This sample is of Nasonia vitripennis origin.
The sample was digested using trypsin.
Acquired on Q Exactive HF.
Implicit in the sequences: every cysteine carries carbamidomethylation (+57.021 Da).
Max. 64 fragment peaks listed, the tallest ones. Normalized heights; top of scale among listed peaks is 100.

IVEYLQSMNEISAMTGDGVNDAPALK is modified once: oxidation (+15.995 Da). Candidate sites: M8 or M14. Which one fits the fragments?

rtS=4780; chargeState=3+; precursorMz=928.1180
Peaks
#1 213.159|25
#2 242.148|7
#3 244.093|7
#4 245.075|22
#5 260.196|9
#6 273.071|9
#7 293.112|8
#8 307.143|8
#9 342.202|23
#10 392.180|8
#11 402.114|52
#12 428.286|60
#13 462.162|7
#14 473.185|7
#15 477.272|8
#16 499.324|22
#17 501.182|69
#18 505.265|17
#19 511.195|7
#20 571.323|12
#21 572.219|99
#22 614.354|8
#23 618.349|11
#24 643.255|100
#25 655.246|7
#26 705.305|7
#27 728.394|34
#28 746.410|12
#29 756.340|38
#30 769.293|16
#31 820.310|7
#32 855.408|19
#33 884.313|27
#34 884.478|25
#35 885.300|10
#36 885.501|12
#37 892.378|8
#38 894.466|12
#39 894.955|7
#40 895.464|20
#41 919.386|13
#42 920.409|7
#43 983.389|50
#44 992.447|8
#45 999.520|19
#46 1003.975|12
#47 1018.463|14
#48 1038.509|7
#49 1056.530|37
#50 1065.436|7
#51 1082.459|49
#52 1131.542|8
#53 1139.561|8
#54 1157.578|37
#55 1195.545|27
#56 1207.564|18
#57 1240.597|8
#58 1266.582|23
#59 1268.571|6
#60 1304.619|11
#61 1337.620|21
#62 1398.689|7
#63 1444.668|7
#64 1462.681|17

The modification is assigned to M14: IVEYLQSMNEISAM[+15.9949]TGDGVNDAPALK. Judged by b10 at 1207.564, y13 at 1304.619 and y15 at 1462.681, the fit is to M14 and not to M8.

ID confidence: 99%
Annotation: y2 at 260.196 | y4 at 428.286 | y5 at 499.324 | y6 at 614.354 | y7 at 728.394 | y9 at 884.478 | y11 at 1056.530 | y12 at 1157.578 | y13 at 1304.619 | y15 at 1462.681 | b2 at 213.159 | b3 at 342.202 | b4 at 505.265 | b5 at 618.349 | b6 at 746.410 | b10 at 1207.564 | y12-H2O at 1139.561 | y15-CH4SO at 1398.689 | y15-H2O at 1444.668 | a4 at 477.272 | int VEY at 392.180 | int SMNE at 462.162